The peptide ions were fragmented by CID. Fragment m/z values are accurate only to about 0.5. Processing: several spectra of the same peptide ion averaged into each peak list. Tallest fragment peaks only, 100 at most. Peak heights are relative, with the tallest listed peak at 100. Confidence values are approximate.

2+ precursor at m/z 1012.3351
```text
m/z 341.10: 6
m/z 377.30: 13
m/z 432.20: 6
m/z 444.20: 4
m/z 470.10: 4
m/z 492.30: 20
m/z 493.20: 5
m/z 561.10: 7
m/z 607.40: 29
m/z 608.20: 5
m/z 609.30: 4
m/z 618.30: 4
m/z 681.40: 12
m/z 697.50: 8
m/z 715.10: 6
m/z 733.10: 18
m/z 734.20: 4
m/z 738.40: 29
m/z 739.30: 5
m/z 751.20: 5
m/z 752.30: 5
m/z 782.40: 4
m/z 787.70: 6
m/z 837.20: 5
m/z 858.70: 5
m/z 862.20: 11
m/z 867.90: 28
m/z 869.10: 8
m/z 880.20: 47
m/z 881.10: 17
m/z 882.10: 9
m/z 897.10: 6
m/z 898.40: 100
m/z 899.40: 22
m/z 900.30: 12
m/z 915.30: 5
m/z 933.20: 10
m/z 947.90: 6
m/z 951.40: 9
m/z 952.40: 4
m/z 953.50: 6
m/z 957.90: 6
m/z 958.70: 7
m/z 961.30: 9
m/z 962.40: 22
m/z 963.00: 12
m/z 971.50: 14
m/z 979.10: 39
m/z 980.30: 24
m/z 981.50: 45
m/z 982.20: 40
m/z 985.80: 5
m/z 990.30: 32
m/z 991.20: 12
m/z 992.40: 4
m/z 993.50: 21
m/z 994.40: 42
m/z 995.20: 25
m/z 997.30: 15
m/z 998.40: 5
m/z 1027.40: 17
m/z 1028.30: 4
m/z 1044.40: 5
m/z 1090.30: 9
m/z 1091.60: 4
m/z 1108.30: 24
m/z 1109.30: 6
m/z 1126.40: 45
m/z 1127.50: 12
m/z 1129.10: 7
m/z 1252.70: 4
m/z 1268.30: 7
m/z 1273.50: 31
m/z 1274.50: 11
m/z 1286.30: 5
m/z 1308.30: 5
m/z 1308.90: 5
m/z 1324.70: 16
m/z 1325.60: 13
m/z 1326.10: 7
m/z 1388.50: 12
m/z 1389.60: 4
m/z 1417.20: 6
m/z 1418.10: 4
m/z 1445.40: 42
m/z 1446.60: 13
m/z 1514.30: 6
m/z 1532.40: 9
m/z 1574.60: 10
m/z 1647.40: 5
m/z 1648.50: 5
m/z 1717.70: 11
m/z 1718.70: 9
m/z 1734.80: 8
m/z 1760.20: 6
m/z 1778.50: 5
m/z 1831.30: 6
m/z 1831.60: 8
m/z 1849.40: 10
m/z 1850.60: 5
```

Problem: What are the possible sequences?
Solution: EC[+57.0215]C[+57.0215]EGDM[+15.9949]VEC[+57.0215]MDDMAR, probability 0.99

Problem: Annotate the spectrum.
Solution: y3+ = 377.30, y4+ = 492.30, y5+ = 607.40, y6+ = 738.40, y7+ = 898.40, y8+ = 1027.40, y10+ = 1273.50, y11+ = 1388.50, y12+ = 1445.40, y13+ = 1574.60, y14+ = 1734.80, y14++ = 867.90, y15++ = 947.90, b6+ = 751.20, b8+ = 997.30, b10+ = 1286.30, b12+ = 1532.40, b13+ = 1647.40, b14+ = 1778.50, b15+ = 1849.40, y14-NH3+ = 1717.70, b3-H2O+ = 432.20, b4-H2O+ = 561.10, b5-H2O+ = 618.30, b6-H2O+ = 733.10, b7-H2O+ = 880.20, b9-H2O+ = 1108.30, b10-H2O+ = 1268.30, b15-H2O+ = 1831.60, y9+ or b9+ = 1126.40, y4+ 13C = 493.20, b6-H2O+ 13C = 734.20, y6+ 13C = 739.30, b7-H2O+ 13C = 881.10, y7+ 13C = 899.40, b8+ 13C = 998.40, y8+ 13C = 1028.30, b9-H2O+ 13C = 1109.30, y10+ 13C = 1274.50, y11+ 13C = 1389.60, y12+ 13C = 1446.60, b13+ 13C = 1648.50, y14-NH3+ 13C = 1718.70, b15+ 13C = 1850.60

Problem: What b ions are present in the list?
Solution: b6, b8, b10, b12, b13, b14 and b15.

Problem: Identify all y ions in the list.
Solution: y3, y4, y5, y6, y7, y8, y10, y11, y12, y13, y14 and y15.

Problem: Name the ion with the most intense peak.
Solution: m/z 898.40 corresponds to y7+, i.e. the last 7 residues (CMDDMAR), charge 1+.

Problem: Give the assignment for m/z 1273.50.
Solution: Ion: y10+. m/z: 1273.50. Corresponds to the last 10 residues (MVECMDDMAR), charge 1+.